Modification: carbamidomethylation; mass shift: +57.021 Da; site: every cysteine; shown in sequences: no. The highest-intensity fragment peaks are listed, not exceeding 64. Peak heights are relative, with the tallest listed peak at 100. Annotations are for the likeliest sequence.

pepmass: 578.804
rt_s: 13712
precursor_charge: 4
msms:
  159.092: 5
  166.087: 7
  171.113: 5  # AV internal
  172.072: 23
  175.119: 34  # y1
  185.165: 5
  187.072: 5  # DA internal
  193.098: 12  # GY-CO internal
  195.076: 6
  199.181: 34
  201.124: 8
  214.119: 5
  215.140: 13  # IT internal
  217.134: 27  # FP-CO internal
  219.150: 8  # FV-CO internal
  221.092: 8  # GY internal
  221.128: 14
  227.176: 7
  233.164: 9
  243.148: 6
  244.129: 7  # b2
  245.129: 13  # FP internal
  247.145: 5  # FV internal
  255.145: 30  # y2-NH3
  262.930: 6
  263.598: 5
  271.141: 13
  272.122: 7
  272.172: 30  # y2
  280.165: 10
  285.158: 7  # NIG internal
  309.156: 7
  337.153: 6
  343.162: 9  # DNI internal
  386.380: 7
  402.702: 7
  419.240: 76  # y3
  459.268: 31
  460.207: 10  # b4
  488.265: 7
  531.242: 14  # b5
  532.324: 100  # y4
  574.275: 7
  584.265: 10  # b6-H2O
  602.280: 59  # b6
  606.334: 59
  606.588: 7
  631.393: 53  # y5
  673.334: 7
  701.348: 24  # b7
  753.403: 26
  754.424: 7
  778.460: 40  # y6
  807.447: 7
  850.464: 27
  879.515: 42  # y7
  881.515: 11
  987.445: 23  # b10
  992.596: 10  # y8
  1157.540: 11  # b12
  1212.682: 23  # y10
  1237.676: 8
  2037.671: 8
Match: KDTDAAVGDNIGYITFVLFPR (confident)
PTMs: none
Molecular formula: C106H162N26O32
Theoretical neutral mass: 2311.1848 Da
Explained intensity: 64%
Source protein: Actin-related protein 2/3 complex subunit 2 (ARPC2, O15144)
Position in protein: 210-230
Taxon: Homo sapiens
Order taken from the database: K1-D2, T3-D4, G8-N10

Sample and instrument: The sample under study is from Homo sapiens. Ions fragmented via HCD.